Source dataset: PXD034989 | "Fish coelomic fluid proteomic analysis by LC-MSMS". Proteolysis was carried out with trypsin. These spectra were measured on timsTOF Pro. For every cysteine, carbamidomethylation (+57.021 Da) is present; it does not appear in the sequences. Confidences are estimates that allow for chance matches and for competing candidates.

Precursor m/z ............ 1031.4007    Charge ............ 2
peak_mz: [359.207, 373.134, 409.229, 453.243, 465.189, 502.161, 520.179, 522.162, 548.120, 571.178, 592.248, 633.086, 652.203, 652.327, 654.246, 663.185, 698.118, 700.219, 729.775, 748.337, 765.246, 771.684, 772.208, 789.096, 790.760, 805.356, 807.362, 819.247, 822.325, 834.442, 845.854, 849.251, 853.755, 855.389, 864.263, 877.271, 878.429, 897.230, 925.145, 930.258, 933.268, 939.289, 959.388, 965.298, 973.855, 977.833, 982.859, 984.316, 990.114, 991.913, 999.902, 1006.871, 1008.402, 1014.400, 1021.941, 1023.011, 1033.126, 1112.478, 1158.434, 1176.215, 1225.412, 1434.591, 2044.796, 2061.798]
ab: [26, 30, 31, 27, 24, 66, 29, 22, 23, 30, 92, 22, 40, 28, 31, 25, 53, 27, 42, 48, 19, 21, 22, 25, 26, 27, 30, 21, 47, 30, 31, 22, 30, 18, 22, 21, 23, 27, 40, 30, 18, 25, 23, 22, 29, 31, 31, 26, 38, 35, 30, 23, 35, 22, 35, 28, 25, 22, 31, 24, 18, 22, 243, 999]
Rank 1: ENEM[Oxidation]CTNSFQGGVGACER 90%
Mods: oxidation on M4
Calculated mass: 2060.7986 Da
Mass error: -5.7 ppm
Matched intensity: 42%
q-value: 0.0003
Measured neutral mass: 2060.787 Da
Residues the ladder does not order: E1-E3, M4-Q10, G12-V13, G14-R18
Matched peaks:
m/z 373.13: b3
m/z 502.16: b4-18
m/z 592.25: y5
m/z 748.34: y7
m/z 805.36: y8
m/z 877.27: b7-18
m/z 965.30: b8-17
m/z 2061.80: precursor